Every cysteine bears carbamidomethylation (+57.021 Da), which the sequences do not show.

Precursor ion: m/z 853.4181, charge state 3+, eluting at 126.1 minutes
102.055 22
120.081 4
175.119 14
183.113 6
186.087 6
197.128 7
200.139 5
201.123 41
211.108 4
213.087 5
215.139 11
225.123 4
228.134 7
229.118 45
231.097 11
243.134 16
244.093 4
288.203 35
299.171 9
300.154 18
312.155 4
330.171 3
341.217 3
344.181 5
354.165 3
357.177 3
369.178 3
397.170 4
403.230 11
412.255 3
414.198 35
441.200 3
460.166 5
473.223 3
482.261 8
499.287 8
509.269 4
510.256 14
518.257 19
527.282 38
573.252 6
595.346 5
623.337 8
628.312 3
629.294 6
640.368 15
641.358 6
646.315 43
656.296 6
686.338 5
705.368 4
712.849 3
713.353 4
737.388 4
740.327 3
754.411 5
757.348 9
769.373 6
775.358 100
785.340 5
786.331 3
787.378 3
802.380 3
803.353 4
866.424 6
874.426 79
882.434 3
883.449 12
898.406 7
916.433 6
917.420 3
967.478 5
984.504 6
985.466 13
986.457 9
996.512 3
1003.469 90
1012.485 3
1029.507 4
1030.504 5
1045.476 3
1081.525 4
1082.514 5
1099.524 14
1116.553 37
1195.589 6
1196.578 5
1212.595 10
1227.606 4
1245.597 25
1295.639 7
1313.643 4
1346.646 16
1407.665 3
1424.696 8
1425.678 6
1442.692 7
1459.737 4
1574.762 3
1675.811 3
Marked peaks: {"y1 +R": 175.119, "y2 +L": 288.203, "y3 +D": 403.230, "y4 +D": 518.257, "y5 +Q": 646.315, "y6 +E": 775.358, "y7 +V": 874.426, "y8 +E": 1003.469, "y9 +I": 1116.553, "y10 +E": 1245.597, "y11 +T": 1346.646, "y12 +L": 1459.737, "y13 +D": 1574.762, "y14 +T": 1675.811, "b2 +DL": 229.118, "b3 +A": 300.154, "b4 +N": 414.198, "b5 +I": 527.282, "b6 +L": 640.368, "b7 +N": 754.411, "b8 +E": 883.449, "b9 +T": 984.504, "b10 +D": 1099.524, "b12 +LT": 1313.643, "b13 +E": 1442.692, "y5-H2O": 628.312, "y5-NH3": 629.294, "y6-H2O": 757.348, "y8-H2O": 985.466, "b2-H2O": 211.108, "b4-NH3": 397.170, "b5-H2O": 509.269, "b5-NH3": 510.256, "b6-NH3": 623.337, "b7-NH3": 737.388, "b8-NH3": 866.424, "b9-NH3": 967.478, "b10-H2O": 1081.525, "b11-NH3": 1195.589, "b12-H2O": 1295.639, "b13-H2O": 1424.696, "b13-NH3": 1425.678, "a2": 201.123, "a5": 499.287, "internal AN": 186.087, "internal LT-H2O": 197.128, "internal NI-CO": 200.139, "internal ET-H2O": 213.087, "internal LT": 215.139, "internal EI-H2O": 225.123, "internal NI": 228.134, "internal ET": 231.097, "internal EI": 243.134, "internal NE": 244.093, "internal LAN": 299.171, "internal NIL": 341.217, "internal LTE": 344.181, "internal LNE": 357.177, "internal LANI": 412.255, "internal NETD": 460.166, "internal TEIE": 473.223, "immonium E": 102.055}
Leading candidate: DLANILNETDLTEIEVEQDDLR, probability 0.99
Modified residues: none | Elemental formula: C107H176N28O44 | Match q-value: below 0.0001 | Observed mass: 2557.232 Da

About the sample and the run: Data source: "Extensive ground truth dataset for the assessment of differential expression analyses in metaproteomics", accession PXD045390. The digest was prepared with trypsin. The fragmentation method was HCD, and the measurements were made on Orbitrap Exploris 480.